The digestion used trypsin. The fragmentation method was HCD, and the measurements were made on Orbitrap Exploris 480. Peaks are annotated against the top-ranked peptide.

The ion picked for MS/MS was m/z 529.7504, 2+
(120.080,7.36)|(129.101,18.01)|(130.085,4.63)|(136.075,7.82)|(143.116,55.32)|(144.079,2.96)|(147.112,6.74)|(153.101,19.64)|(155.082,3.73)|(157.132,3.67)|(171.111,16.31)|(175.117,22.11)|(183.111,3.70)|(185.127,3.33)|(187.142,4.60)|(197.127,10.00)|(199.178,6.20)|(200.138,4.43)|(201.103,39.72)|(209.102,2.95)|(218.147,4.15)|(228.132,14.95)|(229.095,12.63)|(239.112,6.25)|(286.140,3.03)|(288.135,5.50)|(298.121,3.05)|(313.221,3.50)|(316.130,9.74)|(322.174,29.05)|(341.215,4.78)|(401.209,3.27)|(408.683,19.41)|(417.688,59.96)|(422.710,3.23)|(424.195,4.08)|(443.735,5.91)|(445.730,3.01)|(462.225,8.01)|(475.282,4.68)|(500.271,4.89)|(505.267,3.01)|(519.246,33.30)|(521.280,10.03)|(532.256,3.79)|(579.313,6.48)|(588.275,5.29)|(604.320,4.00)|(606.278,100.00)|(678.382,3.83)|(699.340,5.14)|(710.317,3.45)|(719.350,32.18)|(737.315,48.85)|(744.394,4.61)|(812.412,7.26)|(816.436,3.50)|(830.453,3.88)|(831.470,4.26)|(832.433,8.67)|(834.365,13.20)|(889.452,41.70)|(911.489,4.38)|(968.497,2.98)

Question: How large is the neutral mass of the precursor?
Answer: Multiplying (m/z − 1.00728) by 2 gives a neutral mass of 1057.486 Da.

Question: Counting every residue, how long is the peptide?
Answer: 10 residues.

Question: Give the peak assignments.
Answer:
- 175.117: y1 +R
- 462.225: y4 +SAE
- 519.246: y5 +G
- 606.278: y6 +S
- 737.315: y7 +M
- 834.365: y8 +P
- 417.688: y8 2+
- 322.174: b3 +(pyro)-QLP
- 408.683: y8-H2O 2+
- 197.127: a2
- 298.121: internal-PMS-H2O
- 316.130: internal-PMS

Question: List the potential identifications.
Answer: (pyro)-QLPMSGSAER, probability 99%
Further peaks fit a co-eluting peptide: GLGLDESGLAK (2+), giving y1 147.112, b2 171.111, y2 218.147, b3 228.132, b4 341.215, y5 475.282, y6 604.320, y7 719.350, y8 832.433, y9 889.452